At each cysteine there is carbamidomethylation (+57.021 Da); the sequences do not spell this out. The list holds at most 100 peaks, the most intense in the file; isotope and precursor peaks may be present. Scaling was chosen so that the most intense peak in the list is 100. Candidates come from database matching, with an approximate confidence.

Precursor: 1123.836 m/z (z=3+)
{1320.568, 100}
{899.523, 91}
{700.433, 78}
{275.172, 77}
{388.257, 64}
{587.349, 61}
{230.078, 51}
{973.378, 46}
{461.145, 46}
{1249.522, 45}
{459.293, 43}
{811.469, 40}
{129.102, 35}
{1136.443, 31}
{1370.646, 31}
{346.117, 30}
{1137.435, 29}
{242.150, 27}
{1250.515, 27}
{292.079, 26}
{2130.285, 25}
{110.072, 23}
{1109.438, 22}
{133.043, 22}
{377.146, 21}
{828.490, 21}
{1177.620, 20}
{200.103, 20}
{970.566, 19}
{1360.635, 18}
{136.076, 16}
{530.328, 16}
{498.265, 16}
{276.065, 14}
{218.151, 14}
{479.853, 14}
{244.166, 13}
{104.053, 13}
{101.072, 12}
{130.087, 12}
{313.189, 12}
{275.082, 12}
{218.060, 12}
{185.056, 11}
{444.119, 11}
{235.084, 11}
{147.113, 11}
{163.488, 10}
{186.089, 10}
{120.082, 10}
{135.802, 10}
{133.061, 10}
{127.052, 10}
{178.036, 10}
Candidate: DNFNDVMHYIAMCGQDVDCNAAQLGAALGAK
Reliability: near certain, 99%
Close rivals: none close
Mods: only the fixed ones | Formula: C140H217N41O48S4 | Calculated monoisotopic mass: 3368.4683 Da | Backbone bonds with an ion: 17 of 30 | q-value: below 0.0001 | Residues whose order the peaks leave open: D1-N2, N4-H8, M12-N20
What each peak is: immonium Q at 101.072; immonium M at 104.053; immonium H at 110.072; immonium F at 120.082; y_1-18 at 129.102; y_1-17 at 130.087; immonium C(cam) at 133.043; immonium Y at 136.076; y_1 at 147.113; int. GQ at 186.089; int. AQ at 200.103; int. CG at 218.060; y_2 at 218.151; b_2 at 230.078; int. QL at 242.150; int. CN at 275.082; y_3 at 275.172; int. DC at 276.065; int. MC at 292.079; int. AQL at 313.189; int. CGQ at 346.117; b_3 at 377.146; y_4 at 388.257; y_5 at 459.293; int. CGQD at 461.145; y_6 at 530.328; y_7 at 587.349; y_8 at 700.433; y_9-17 at 811.469; y_9 at 828.490; y_10 at 899.523; y_11 at 970.566; b_8 at 973.378; b_9 at 1136.443; b_10 at 1249.522; b_10+i at 1250.515; b_11 at 1320.568

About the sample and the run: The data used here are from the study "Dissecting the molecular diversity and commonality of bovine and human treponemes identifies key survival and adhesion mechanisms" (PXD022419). Recorded for this sample: material: cell pellet. Proteins were proteolysed with trypsin. Spectrometer: Q Exactive.